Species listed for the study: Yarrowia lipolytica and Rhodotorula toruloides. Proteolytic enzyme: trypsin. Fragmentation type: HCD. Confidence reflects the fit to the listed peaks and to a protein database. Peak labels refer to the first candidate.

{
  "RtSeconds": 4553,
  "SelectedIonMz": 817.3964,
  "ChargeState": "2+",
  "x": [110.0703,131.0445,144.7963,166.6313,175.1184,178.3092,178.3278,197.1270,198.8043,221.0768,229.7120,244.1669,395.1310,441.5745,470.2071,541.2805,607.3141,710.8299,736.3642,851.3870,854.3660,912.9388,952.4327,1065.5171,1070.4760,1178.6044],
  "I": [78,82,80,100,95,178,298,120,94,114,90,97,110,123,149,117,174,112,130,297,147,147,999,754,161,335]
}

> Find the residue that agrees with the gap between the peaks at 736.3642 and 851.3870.
The spacing of 115.0228 matches aspartate (D), whose residue mass is 115.0269.

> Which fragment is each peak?
175.12 -> y1 +R | 607.31 -> y5 | 736.36 -> y6 +E | 851.39 -> y7 +D | 952.43 -> y8 +T | 1065.52 -> y9 +L | 1178.60 -> y10 +L | 470.21 -> internal GAC(nem)L

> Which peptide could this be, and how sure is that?
VGAC(nem)LLTDEGEFVR (confidence 99%)

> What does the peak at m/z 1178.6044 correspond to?
m/z 1178.6044: y10, the last 10 residues (LLTDEGEFVR), charge 1+.